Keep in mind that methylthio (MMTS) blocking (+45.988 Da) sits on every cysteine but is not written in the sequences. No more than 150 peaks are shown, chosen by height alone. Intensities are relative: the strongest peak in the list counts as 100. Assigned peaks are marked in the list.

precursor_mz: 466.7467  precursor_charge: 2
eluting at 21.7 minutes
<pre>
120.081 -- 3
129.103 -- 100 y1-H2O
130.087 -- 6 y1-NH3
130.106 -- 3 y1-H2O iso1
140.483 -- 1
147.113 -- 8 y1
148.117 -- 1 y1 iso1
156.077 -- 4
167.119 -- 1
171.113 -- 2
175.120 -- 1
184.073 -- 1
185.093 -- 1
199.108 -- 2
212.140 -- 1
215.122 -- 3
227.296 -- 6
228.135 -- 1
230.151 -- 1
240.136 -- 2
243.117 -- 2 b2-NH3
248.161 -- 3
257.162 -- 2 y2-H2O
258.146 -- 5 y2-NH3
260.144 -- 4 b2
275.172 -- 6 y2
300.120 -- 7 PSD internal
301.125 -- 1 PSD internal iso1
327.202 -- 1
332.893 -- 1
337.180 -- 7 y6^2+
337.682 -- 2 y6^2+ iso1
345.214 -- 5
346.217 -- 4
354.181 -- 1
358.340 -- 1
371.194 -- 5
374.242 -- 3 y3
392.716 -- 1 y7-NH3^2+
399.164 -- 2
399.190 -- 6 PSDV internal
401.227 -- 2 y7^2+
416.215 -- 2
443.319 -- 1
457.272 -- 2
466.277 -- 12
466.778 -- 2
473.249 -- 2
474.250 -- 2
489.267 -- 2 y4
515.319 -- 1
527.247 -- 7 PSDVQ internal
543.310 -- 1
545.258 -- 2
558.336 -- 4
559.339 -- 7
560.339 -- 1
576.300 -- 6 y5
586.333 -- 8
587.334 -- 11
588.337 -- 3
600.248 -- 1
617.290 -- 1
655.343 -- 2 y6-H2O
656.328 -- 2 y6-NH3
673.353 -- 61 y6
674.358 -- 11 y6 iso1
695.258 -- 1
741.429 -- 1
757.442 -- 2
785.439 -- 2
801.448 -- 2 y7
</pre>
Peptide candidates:
1. MKPSDVQK 99%
PTMs: none; Molecular formula: C39H69N11O13S; Calculated monoisotopic mass: 931.4797 Da; Share of listed intensity explained: 67%; Bond coverage: 7 of 7

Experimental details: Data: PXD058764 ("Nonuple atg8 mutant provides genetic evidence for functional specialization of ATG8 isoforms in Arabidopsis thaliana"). The sample analysed here came from Arabidopsis thaliana. Sample details: strain: Col-0; material: seedlings, 7-day-old; extract: streptavidin pull-down of biotinylated proteins, on-bead trypsin digest. Digestion of the proteins employed trypsin. The peptide ions were fragmented by HCD; the mass spectrometer was Orbitrap Exploris 480.